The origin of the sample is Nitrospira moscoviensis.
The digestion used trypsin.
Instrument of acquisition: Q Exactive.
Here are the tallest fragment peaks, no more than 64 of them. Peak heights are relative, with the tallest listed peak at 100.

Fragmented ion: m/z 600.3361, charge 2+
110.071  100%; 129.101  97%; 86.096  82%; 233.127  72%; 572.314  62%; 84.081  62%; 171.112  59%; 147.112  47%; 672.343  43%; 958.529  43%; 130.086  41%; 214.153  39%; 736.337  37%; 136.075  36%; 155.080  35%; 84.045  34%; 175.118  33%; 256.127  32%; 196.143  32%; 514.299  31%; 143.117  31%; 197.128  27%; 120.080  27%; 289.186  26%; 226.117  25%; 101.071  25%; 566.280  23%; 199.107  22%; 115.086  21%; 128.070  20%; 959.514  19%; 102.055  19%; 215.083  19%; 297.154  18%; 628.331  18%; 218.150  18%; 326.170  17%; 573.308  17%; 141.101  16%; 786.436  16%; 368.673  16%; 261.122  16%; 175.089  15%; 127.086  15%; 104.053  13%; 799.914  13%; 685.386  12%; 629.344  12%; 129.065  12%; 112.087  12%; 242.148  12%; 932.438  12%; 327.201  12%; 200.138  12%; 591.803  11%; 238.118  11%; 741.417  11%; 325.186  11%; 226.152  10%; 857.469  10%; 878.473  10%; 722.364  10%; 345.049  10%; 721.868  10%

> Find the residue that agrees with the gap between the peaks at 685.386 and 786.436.
For a gap of 101.050, the match is threonine (T), with residue mass 101.048.

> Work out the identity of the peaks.
175.118 -> y1 +R, 572.314 -> y6, 685.386 -> y7 +L, 786.436 -> y8 +T, 857.469 -> y9 +A, 958.529 -> y10 +T, 242.148 -> b2 +QI, 325.186 -> b3-18, 326.170 -> b3-17, 101.071 -> a1, 214.153 -> a2, 84.045 -> Imm-Q-17, 86.096 -> Imm-L/I, 112.087 -> Imm-R-17

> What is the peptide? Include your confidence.
QITATLPTAAGR
Confidence: firm